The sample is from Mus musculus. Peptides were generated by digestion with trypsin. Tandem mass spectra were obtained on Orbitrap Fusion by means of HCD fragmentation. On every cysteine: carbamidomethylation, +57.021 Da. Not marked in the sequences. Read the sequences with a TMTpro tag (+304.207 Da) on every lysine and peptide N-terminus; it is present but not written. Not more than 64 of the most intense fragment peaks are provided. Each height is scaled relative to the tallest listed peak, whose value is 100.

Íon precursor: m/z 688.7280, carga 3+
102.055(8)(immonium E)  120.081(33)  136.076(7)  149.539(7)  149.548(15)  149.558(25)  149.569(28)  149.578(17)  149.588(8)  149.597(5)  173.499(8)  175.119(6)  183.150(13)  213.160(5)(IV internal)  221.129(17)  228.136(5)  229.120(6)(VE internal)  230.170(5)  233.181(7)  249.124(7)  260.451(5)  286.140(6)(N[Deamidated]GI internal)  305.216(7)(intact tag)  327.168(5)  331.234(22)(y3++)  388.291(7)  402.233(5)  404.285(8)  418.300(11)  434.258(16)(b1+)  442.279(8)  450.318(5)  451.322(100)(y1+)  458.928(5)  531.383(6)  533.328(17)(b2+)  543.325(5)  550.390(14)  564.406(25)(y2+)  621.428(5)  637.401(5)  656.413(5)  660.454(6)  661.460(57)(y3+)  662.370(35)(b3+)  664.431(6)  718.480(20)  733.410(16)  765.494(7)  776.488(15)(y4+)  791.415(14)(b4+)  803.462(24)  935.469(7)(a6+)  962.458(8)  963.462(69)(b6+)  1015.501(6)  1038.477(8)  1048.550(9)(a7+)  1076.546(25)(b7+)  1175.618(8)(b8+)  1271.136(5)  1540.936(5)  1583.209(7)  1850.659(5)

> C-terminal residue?
Lysine, i.e. K.

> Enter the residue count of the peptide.
13 amino acid residues.

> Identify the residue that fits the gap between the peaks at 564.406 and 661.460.
It works out to 97.054, which fits proline (P) (residue mass 97.053).

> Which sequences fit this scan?
EVEEN[Deamidated]GIVLDPLK
Probability: 0.95
Other candidates: none found

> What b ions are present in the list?
b1, b2, b3, b4, b6, b7 and b8.

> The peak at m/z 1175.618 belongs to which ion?
The signal at m/z 1175.618 is annotated b8+: the first 8 residues (EVEENGIV), charge 1+.